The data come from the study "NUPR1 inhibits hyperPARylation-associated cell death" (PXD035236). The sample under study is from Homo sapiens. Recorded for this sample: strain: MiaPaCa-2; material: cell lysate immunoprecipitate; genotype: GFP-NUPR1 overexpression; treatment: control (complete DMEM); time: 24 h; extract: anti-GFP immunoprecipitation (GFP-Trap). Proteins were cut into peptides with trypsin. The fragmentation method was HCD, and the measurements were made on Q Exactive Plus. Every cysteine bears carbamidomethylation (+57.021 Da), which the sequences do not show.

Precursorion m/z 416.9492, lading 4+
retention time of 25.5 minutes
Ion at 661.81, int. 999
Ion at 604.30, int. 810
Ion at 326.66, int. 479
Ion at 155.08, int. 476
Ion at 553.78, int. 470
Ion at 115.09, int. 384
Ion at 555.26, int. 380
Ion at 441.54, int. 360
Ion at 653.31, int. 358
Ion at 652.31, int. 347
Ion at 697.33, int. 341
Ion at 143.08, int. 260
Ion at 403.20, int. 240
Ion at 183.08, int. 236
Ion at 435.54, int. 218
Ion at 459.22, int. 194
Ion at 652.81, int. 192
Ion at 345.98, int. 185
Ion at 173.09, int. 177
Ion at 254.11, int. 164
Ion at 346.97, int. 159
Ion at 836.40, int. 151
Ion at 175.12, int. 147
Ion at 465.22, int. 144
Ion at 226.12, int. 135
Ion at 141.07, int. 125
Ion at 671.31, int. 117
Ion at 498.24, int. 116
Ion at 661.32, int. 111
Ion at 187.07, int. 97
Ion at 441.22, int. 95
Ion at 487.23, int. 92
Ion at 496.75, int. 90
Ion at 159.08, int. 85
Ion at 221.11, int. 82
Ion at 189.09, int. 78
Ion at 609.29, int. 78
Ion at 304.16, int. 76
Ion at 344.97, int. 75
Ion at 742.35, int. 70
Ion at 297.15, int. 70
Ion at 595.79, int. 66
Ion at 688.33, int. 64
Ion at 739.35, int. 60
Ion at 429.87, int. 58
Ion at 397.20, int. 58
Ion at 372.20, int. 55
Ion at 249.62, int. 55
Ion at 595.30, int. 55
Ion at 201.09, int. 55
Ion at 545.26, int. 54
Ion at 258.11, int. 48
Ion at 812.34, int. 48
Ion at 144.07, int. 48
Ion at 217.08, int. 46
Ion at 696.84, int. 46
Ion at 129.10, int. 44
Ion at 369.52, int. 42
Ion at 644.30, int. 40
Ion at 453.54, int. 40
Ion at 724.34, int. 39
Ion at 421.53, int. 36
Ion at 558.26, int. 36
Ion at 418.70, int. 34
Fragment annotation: 604.30 y10++, 661.81 y11++ +D, 143.08 b2 +AA, 671.31 b7, 129.10 y1-H2O, 595.30 y10-H2O++, 595.79 y10-NH3++, 652.81 y11-H2O++, 653.31 y11-NH3++, 115.09 a2
Putative IDs:
- AAAEDVNVTFEDQQK: very low
Precursor neutral mass: 1663.768 Da